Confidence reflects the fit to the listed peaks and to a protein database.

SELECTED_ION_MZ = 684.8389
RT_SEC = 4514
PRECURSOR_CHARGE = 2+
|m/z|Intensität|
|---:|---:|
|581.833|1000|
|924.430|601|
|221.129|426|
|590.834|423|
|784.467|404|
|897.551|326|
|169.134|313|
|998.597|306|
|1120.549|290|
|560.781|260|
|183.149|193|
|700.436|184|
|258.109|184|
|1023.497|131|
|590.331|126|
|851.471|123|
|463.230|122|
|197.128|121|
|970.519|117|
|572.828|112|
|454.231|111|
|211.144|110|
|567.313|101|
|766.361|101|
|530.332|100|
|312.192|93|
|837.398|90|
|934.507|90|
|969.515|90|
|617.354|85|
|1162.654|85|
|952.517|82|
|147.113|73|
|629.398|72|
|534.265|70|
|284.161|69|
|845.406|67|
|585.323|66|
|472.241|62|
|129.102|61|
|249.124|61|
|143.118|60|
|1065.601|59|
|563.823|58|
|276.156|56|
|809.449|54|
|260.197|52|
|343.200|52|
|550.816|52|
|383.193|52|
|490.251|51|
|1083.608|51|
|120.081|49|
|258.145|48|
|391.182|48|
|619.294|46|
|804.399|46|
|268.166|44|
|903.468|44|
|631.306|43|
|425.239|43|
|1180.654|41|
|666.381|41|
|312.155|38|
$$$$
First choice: TFPVSAFEVDEK
Confidence: 0.99
Close rivals: none found
Molecular formula: C63H93N13O21 | Theoretical neutral mass: 1367.6609 Da | Error: +1.7 ppm | Intensity explained: 30% | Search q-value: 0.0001 | Residues the ladder does not order: T1-F2
Matched peaks: 147.113 = y1+; 276.156 = y2+; 391.182 = y3+; 490.251 = y4+; 619.294 = y5+; 766.361 = y6+; 837.398 = y7+; 924.430 = y8+; 1023.497 = y9+; 1120.549 = y10+; 560.781 = y10++; 249.124 = b2+; 129.102 = y1-H2O+; 258.145 = y2-H2O+; 472.241 = y4-H2O+; 221.129 = a2+; 284.161 = internal PVS; 631.306 = internal PVSAFE; 120.081 = Imm-F
Probably mixed in: AADLTLVPSAAIAR (2+), giving 258.109 = b3+; 585.323 = b6+; 784.467 = y8+; 897.551 = y9+; 998.597 = y10+

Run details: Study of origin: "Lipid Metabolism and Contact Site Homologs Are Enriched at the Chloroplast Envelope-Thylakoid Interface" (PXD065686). Sample from Lathyrus oleraceus. Sample conditions: material: chloroplast membrane fraction; extract: sucrose gradient membrane fraction, in-gel tryptic digest. Proteolytic enzyme: trypsin. The instrument was Orbitrap Eclipse.